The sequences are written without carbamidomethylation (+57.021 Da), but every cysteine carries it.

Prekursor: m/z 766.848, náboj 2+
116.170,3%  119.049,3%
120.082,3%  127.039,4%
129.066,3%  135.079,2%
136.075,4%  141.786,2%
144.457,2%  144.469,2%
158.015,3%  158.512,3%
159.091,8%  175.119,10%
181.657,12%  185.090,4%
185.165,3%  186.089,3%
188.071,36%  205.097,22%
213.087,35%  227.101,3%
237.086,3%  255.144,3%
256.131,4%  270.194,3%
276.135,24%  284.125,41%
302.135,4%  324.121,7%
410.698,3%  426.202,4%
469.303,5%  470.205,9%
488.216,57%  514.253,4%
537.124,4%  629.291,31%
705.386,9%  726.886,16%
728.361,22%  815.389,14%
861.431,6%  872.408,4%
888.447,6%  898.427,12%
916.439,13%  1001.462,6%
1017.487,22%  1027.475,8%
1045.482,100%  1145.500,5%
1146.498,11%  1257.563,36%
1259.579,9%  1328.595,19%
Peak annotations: {"205.097": "y(1)+", "276.135": "y(2)+", "488.216": "y(4)+", "270.194": "b(2)+", "629.291": "b(5)+", "728.361": "b(6)+", "815.389": "b(7)+", "916.439": "b(8)+", "1045.482": "b(9)+", "1257.563": "b(11)+", "1328.595": "b(12)+", "470.205": "y(4)-H2O+", "898.427": "b(8)-H2O+", "1027.475": "b(9)-H2O+", "888.447": "a(8)+", "1017.487": "a(9)+", "185.090": "int(PD-CO)", "213.087": "int(PD)", "227.101": "int(EP)", "284.125": "int(PDA)", "302.135": "int(DVS)", "159.091": "immonium W"}
Candidates, best first:
#1 LRDEDVSTEPDAW 0.99
PTMs: none
Monoisotopic mass: 1531.6791 Da
Intensity explained: 71%
Backbone bonds with an ion: 8 of 12
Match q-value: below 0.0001
Protein's organism: Mycobacterium tuberculosis

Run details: Biological source: Mycobacterium tuberculosis H37Rv. Proteins were digested with trypsin. Acquisition was done on Orbitrap Eclipse.